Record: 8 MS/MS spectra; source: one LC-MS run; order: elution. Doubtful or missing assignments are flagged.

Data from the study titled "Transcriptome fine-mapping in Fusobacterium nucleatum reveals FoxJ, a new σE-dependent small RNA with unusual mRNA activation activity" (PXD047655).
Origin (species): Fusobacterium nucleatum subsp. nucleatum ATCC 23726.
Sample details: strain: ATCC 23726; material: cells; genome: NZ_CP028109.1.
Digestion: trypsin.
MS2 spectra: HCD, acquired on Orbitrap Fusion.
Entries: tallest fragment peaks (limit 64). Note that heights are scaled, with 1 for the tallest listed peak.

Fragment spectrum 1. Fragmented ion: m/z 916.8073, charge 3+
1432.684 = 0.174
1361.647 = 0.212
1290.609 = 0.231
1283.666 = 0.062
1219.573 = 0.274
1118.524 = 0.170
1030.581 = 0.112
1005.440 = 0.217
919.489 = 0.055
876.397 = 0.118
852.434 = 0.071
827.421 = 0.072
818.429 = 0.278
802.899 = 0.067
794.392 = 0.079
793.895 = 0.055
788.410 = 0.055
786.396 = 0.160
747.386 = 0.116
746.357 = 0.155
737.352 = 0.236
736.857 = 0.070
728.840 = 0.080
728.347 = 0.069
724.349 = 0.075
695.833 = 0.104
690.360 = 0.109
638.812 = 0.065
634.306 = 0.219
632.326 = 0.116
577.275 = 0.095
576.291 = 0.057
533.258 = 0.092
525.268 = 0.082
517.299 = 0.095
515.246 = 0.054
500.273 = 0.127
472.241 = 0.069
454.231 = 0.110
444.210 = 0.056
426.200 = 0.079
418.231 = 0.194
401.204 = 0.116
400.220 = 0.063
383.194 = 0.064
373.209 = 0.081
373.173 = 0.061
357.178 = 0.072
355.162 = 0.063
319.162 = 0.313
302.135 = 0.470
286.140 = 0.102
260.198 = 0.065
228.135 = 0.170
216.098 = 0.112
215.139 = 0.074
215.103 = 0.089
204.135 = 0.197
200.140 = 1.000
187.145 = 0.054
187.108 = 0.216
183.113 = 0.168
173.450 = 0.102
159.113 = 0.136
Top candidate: NIPN[Deamidated]GVAHIHSTFNNTIVAITDVDGK (35%) or NIPNGVAHIHSTFNNTIVAITDVDGK as its M+1 isotope (30%) or NIPNGVAHIHSTFN[Deamidated]NTIVAITDVDGK (10%) or NIPNGVAHIHSTFNN[Deamidated]TIVAITDVDGK (10%)
Protein: Small ribosomal subunit protein uS11 (rpsK, Q8RE42)
Organism: Fusobacterium nucleatum
Peak assignments (best match): 200.140: a2, 302.135: y3-NH3, 319.162: y3, 818.429: y8, 634.306: y6, 187.108: y2-NH3, 204.135: y2, 418.231: y4, 228.135: b2, 786.396: b8-H2O, 401.204: y4-NH3, 747.386: y7, 1030.581: y10, 216.098: internal-NT, 577.275: internal-PN[Deamidated]GVAH, 533.258: y5, 215.103: internal-DV, 215.139: internal-TI, 383.194: internal-IPN[Deamidated]G, 400.220: y4-H2O, 515.246: y5-H2O, 187.145: internal-TI-CO

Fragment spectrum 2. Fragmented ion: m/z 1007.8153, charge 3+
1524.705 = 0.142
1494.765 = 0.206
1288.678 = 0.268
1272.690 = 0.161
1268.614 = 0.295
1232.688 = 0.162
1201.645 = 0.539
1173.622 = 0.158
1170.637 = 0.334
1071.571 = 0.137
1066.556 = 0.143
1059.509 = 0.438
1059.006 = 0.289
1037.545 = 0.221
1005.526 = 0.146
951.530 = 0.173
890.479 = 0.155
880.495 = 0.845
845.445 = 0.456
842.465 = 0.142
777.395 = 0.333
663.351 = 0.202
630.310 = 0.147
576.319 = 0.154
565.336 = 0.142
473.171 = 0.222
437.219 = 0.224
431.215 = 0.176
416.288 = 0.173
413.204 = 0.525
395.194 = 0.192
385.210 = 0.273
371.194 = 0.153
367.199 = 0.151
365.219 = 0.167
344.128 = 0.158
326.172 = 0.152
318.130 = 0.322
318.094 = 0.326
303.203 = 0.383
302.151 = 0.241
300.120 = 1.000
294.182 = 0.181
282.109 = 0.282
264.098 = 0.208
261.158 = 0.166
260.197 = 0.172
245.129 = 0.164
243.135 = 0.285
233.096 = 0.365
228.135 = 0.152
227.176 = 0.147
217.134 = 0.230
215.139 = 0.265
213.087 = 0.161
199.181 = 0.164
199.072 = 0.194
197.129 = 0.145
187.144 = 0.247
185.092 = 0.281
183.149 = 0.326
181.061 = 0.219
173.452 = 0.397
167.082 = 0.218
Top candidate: ESTIIETEPFGYKEQDDFLNSC[Carbamidomethyl]IGVK as its M+2 isotope (90%)
Bonds covered: 11 of 25
Protein: Bifunctional folate synthesis protein (folK, D5RF45)
Organism: Fusobacterium nucleatum
Peak assignments: 300.120: b3-H2O, 413.204: b4-H2O, 1059.509: y18++ isotope, 303.203: y3, 777.395: y7, 318.130: b3, 1059.006: y18++, 302.151: internal-PFG, 1037.545: y9, 663.351: y6, 199.072: b2-H2O, 431.215: b4, 416.288: y4, 890.479: y8, 576.319: y5, 1524.705: y13

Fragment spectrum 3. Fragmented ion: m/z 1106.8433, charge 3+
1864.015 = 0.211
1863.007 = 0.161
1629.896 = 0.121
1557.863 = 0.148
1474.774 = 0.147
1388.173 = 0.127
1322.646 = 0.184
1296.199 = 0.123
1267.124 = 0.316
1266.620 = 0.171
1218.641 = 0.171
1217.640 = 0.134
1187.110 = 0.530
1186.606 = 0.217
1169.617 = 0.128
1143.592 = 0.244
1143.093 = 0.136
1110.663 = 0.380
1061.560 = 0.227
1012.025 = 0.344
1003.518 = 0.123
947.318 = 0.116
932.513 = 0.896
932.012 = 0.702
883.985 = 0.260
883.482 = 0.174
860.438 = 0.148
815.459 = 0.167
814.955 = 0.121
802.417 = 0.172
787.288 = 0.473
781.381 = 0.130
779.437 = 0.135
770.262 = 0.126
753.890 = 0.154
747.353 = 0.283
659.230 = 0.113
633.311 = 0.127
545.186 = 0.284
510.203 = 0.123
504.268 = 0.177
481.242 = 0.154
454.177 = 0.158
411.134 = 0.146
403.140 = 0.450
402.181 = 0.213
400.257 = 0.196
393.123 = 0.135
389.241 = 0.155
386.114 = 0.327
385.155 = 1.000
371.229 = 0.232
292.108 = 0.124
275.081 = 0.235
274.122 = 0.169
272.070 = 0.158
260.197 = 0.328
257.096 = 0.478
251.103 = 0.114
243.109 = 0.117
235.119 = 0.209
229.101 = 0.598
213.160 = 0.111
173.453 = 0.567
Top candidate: C[Pyro-carbamidomethyl]IQC[Carbamidomethyl]NQC[Carbamidomethyl]SYVC[Carbamidomethyl]PHAAIRPFLINEDELK (75%)
Peak assignments: 385.155: b3, 932.513: y16++ isotope, 932.012: y16++, 229.101: a2, 1187.110: y20++ isotope, 257.096: b2, 787.288: b6, 403.140: internal-QC[Carbamidomethyl]N, 1012.025: y17++, 260.197: y2, 1267.124: y21++ isotope, 545.186: b4, 747.353: y6, 883.985: y15++ isotope, 1143.592: y19++ isotope, 275.081: internal-C[Carbamidomethyl]N, 371.229: y3-H2O, 1061.560: y18++, 1186.606: y20++, 402.181: internal-IQC[Carbamidomethyl], 1864.015: y16 isotope, 235.119: internal-PH, 504.268: y4, 883.482: y15++, 1218.641: y10 isotope, 1266.620: y21++, 815.459: y14++ isotope, 1863.007: y16, 389.241: y3, 860.438: y7, 1557.863: y13, 411.134: internal-C[Carbamidomethyl]SY, 1143.093: y19++, 393.123: internal-C[Carbamidomethyl]SY-H2O, 779.437: y13++, 1217.640: y10, 633.311: y5, 770.262: b6-NH3, 510.203: internal-C[Carbamidomethyl]SYV, 1003.518: y17-NH3++, 814.955: y14++, 243.109: internal-NQ, 947.318: b7, 251.103: internal-SY, 659.230: b5

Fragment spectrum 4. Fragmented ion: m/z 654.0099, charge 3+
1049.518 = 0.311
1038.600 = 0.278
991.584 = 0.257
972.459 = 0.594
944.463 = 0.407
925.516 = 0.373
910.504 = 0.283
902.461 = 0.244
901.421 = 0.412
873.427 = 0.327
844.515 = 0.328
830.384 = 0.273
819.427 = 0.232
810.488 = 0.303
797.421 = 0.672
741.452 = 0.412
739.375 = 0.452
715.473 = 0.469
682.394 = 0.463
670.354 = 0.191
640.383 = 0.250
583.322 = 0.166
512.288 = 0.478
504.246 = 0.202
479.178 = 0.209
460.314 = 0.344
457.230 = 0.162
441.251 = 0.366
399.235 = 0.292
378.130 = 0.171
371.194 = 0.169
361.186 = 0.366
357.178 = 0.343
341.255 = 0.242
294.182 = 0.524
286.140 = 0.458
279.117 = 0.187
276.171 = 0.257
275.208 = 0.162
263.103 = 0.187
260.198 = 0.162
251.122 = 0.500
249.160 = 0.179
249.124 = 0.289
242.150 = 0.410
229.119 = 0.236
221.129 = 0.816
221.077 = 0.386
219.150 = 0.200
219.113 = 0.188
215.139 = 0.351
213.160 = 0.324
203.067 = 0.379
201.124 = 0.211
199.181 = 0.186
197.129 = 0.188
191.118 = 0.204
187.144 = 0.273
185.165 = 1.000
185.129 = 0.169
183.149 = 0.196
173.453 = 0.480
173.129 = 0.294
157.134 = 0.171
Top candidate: KVITFDDTEIDGIAFFK as its M+1 isotope (99%)
Bonds covered: 8 of 16
Protein: TIGR03545 family protein (HMPREF0397_0789, D5RC54)
Organism: Fusobacterium nucleatum
Peak assignments: 221.129: y3++, 797.421: y7, 294.182: y2, 512.288: y4, 682.394: y6, 286.140: internal-IDG, 242.150: internal-GIA, 441.251: y3, 357.178: internal-DGIA, 1049.518: b9, 910.504: y8, 276.171: y2-H2O, 902.461: b8-H2O, 341.255: b3, 819.427: b7, 479.178: internal-TFDD, 378.130: internal-FDD

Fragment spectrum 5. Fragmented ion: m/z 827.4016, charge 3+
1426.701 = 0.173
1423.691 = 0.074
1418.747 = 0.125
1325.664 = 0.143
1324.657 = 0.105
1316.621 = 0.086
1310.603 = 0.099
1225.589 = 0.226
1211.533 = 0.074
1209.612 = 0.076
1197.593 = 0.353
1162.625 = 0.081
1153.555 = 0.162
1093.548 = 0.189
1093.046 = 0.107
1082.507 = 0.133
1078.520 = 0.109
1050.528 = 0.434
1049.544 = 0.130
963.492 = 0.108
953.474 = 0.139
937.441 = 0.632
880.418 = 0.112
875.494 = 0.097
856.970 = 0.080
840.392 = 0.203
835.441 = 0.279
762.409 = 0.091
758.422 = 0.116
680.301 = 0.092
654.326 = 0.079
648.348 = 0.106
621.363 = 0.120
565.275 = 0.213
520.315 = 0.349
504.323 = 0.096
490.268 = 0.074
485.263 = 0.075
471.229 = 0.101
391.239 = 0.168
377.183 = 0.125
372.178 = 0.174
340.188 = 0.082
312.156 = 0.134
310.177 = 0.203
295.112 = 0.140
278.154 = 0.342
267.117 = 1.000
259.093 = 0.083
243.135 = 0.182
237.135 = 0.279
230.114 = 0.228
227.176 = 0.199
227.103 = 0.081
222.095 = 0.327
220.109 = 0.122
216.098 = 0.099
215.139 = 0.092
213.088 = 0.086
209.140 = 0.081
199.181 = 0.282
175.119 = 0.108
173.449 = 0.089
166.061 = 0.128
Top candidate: MYEDNNPRLENEVLEEIIMK as its M+1 isotope (90%)
Bonds covered: 7 of 19
Protein: Enhanced serine sensitivity protein SseB (HMPREF0397_0422, D5RB37)
Organism: Fusobacterium nucleatum
Peak assignments: 267.117: a2, 278.154: y2, 1093.548: y18++ isotope, 391.239: y3, 295.112: b2, 1093.046: y18++, 875.494: y7, 504.323: y4, 762.409: y6, 856.970: y14++

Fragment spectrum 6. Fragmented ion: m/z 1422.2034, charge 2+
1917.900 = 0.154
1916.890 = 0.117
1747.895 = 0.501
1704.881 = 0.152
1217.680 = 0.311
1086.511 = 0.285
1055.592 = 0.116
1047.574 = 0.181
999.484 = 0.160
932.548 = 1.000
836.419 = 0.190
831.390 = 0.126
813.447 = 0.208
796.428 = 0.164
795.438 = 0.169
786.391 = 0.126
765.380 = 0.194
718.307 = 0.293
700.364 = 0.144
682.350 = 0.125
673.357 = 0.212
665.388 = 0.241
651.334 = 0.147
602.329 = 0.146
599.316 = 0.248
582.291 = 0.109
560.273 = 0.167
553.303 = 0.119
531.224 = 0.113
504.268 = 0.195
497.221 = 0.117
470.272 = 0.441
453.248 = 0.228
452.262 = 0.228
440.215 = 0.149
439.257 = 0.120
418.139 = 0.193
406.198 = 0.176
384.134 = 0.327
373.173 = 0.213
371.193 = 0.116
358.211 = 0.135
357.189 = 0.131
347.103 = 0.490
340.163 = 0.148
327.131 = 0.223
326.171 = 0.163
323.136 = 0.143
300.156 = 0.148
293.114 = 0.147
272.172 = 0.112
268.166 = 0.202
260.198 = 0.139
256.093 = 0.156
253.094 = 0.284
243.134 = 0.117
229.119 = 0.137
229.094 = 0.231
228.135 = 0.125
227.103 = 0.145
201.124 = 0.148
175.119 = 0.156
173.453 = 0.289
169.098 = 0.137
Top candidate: NNKLETIIPDN[Deamidated]LYDISYANFIEDK (60%) or NNKLETIIPDNLYDISYANFIEDK as its M+1 isotope (30%)
Protein: Peptidase, S9A/B/C family, catalytic domain protein (dap2, D5RCG9)
Organism: Fusobacterium nucleatum
Peak assignments (best match): 470.272: b4, 1086.511: y9, 599.316: b5, 229.094: b2, 452.262: b4-H2O, 453.248: b4-NH3, 373.173: y3-H2O, 813.447: b7, 504.268: y4, 765.380: y6, 836.419: y7, 795.438: b7-H2O, 796.428: b7-NH3, 326.171: internal-IPD, 999.484: y8, 340.163: b3-NH3, 651.334: y5, 700.364: b6, 357.189: b3, 682.350: b6-H2O, 439.257: internal-IIPD, 582.291: b5-NH3

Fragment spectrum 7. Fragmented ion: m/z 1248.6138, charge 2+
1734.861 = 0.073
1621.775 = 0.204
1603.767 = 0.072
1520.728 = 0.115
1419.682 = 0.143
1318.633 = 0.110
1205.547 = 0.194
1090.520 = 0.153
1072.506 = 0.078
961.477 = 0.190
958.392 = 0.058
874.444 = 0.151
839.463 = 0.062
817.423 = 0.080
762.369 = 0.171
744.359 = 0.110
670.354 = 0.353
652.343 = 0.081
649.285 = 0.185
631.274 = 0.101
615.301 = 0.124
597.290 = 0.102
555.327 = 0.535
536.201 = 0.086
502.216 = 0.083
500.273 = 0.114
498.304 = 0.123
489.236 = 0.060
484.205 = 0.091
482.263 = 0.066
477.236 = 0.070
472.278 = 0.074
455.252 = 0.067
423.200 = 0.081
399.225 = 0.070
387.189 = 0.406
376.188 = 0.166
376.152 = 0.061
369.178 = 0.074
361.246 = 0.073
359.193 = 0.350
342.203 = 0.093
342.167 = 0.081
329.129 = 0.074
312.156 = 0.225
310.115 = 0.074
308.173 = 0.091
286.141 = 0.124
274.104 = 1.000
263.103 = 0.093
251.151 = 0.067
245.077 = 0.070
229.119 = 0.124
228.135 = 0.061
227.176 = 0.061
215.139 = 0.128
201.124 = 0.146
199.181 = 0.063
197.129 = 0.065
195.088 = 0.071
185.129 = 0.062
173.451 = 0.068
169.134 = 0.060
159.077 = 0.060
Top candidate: TGDIIDFITTTIDESGFN[Deamidated]GHLTK (99%)
Bonds covered: 19 of 22
Protein: Cell division protein FtsA (ftsA, D5RBA7)
Organism: Fusobacterium nucleatum
Peak assignments: 274.104: b3, 555.327: y5, 387.189: b4, 670.354: y6, 359.193: a4, 1621.775: y15, 1205.547: y11, 961.477: y9, 762.369: b7, 376.188: internal-IDF, 1090.520: y10, 874.444: y8, 201.124: internal-DI-CO, 1419.682: y13, 215.139: internal-IT, 229.119: internal-DI, 286.141: internal-GDI, 615.301: b6, 498.304: y4, 1520.728: y14, 500.273: b5, 744.359: b7-H2O, 1318.633: y12, 597.290: b6-H2O, 263.103: internal-DF, 342.203: internal-DII, 308.173: internal-GHL, 423.200: internal-N[Deamidated]GHL, 652.343: y6-H2O, 817.423: y7, 1072.506: y10-H2O, 472.278: a5, 310.115: internal-N[Deamidated]GH, 369.178: b4-H2O, 1734.861: y16, 361.246: y3, 1603.767: y15-H2O, 195.088: internal-GH, 399.225: internal-GDII, 245.077: internal-DE, 477.236: internal-DFIT, 251.151: internal-HL, 482.263: b5-H2O, 197.129: internal-IT-H2O, 199.181: internal-II-CO, 227.176: internal-II, 159.077: b2

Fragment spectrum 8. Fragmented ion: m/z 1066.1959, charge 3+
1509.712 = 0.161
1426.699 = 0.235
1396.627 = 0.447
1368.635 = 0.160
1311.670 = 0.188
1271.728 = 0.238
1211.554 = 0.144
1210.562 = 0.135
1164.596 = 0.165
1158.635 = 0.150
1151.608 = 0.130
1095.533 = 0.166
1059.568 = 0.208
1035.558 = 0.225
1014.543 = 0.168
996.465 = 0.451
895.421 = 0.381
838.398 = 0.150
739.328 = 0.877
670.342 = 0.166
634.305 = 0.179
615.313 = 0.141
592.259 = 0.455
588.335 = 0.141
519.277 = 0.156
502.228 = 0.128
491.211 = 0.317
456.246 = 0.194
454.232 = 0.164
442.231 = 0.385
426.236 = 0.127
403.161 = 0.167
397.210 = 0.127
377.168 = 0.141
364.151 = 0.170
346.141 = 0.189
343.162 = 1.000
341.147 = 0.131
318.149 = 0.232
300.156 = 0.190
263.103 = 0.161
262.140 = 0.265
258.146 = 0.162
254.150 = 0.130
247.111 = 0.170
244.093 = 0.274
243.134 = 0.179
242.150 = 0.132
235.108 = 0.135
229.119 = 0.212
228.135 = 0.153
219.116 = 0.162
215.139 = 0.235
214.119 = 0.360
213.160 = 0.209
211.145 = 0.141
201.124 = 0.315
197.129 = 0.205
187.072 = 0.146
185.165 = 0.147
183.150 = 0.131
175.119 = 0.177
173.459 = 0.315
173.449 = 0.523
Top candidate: VNEVIDAATLTGAIM[Oxidation]VALGEDVTGVFTNDDK as its M+2 isotope (99%)
Bonds covered: 16 of 30
Protein: Probable cytosol aminopeptidase (pepA, D5REX8)
Organism: Fusobacterium nucleatum
Peak assignments: 343.162: b3, 739.328: y6, 592.259: y5, 996.465: y9, 1396.627: y13, 442.231: b4, 895.421: y8, 214.119: b2, 491.211: y4, 201.124: internal-VT, 244.093: internal-NE, 262.140: y2, 215.139: internal-TL, 318.149: internal-M[Oxidation]VA, 229.119: internal-EV, 213.160: internal-VI, 197.129: internal-TL-H2O, 456.246: internal-NEVI, 300.156: internal-IDA, 247.111: internal-M[Oxidation]V, 1095.533: y10, 670.342: b6, 219.116: internal-M[Oxidation]V-CO, 258.146: internal-VTG, 1509.712: y14, 838.398: y7, 185.165: internal-VI-CO, 187.072: internal-DA, 377.168: y3, 1210.562: y11, 242.150: internal-GAI